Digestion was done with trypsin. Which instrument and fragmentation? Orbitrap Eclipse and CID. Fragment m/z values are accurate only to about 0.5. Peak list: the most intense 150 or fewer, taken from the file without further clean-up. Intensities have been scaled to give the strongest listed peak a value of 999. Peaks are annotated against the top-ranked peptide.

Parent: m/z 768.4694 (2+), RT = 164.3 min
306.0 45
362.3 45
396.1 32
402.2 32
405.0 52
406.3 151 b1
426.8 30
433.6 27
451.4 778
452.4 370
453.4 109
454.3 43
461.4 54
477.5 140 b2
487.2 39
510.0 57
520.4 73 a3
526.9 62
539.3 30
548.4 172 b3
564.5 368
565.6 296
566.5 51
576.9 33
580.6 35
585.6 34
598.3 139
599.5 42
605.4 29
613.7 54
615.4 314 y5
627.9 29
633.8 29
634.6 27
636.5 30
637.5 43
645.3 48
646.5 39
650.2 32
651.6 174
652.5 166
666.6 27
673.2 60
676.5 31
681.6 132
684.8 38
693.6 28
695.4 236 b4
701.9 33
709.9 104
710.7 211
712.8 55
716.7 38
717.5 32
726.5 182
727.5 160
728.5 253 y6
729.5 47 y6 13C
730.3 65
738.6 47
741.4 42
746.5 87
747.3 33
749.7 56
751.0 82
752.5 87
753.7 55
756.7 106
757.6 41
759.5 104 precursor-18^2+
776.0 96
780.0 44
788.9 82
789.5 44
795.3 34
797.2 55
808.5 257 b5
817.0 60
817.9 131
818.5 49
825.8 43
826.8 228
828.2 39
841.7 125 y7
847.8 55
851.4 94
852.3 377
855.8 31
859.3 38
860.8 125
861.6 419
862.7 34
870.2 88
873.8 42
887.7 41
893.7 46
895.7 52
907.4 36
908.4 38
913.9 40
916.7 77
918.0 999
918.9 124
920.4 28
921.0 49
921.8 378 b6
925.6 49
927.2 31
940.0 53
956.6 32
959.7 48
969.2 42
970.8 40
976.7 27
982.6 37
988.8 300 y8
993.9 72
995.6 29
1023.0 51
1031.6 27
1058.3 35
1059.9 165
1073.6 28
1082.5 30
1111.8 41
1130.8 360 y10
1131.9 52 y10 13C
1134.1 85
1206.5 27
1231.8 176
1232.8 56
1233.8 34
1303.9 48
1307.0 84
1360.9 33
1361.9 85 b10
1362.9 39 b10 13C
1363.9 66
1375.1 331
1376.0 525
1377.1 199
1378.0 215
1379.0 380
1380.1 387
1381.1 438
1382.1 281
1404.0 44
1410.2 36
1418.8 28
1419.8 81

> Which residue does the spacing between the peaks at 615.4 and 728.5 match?
Spacing 113.1 -> leucine or isoleucine (L/I), residue mass 113.1.

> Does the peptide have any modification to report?
Yes, this peptide carries a TMTpro tag on the N-terminus.

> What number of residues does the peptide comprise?
Residues: 11.

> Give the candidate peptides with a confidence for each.
1) (+304.21)-TAAFLLPVIMR: 99%

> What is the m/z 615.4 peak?
m/z 615.4 is assigned as y5, that is, the last 5 residues (PVIMR), charge 1+.

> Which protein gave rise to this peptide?
Probable ATP-dependent RNA helicase DDX59 (DDX59, Q5T1V6), residues 254 to 264.

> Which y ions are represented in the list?
y5, y6, y7, y8 and y10.